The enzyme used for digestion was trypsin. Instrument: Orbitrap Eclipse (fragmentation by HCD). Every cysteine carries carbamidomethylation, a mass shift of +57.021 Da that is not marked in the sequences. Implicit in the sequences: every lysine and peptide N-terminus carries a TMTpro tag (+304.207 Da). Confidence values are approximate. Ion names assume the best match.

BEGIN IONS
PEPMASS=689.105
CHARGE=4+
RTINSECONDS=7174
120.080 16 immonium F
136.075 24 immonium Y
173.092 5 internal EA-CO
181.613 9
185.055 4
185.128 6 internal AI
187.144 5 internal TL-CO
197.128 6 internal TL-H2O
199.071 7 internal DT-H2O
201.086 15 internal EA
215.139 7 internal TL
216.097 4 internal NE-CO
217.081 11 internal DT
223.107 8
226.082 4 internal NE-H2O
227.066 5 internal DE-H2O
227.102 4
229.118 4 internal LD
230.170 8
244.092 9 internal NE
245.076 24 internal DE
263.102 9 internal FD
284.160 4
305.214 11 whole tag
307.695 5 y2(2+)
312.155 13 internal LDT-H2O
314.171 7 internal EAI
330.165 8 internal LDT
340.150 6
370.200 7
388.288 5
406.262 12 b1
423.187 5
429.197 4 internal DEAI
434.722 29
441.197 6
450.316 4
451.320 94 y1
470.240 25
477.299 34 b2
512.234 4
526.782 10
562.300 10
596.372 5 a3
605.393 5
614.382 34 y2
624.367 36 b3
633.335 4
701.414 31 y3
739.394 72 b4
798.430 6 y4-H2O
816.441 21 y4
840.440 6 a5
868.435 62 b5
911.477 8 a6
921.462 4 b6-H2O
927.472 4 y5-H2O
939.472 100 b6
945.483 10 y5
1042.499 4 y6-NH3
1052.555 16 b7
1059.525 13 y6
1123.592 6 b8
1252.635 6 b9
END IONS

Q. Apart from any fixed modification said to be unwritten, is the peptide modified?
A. No, none.

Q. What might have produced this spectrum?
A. TAFDEAIAELDTLNEDSYK [0.99]

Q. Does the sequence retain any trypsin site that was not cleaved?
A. The peptide contains none.

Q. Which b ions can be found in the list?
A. b1, b2, b3, b4, b5, b6, b7, b8 and b9.

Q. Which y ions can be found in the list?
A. y1, y2, y3, y4, y5 and y6.